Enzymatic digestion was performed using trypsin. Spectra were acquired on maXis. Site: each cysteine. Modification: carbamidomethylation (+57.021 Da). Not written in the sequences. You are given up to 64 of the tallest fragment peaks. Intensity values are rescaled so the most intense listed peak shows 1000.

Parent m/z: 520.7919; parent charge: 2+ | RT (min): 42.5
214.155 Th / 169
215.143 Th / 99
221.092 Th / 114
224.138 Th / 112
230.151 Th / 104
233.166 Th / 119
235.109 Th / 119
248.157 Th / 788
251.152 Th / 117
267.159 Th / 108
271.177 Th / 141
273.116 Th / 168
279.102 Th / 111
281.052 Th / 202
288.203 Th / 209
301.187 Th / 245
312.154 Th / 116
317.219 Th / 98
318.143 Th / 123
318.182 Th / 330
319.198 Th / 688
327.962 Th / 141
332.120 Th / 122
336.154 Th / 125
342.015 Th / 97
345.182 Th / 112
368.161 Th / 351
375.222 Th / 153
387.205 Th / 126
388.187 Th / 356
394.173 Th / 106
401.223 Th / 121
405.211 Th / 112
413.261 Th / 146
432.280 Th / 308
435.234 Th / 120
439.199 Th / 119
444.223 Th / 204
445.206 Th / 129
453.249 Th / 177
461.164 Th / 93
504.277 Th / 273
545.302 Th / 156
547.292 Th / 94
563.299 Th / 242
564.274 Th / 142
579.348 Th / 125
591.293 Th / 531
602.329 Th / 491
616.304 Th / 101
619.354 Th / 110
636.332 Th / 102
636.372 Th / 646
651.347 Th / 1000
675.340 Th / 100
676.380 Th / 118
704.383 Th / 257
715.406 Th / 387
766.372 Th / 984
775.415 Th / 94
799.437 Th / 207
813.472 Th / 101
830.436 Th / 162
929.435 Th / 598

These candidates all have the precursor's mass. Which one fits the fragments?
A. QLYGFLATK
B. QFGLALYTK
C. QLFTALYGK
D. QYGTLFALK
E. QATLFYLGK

A: QLYGFLATK. Per candidate, the matched b and y ions number 7 for A, 1 for B, 1 for C, 0 for D and 1 for E.

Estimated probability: 0.99
Marked peaks:
248.157 → y2
319.198 → y3
636.372 → y6
591.293 → b5-H2O
388.187 → b3-NH3
368.161 → int YGF
318.182 → int GFL
432.280 → y4
704.383 → b6-H2O
301.187 → y3-H2O
799.437 → y7
444.223 → b4-H2O
214.155 → a2
445.206 → b4-NH3
387.205 → b3-H2O
579.348 → y5
224.138 → b2-H2O
405.211 → b3
619.354 → y6-NH3
230.151 → y2-H2O
775.415 → b7-H2O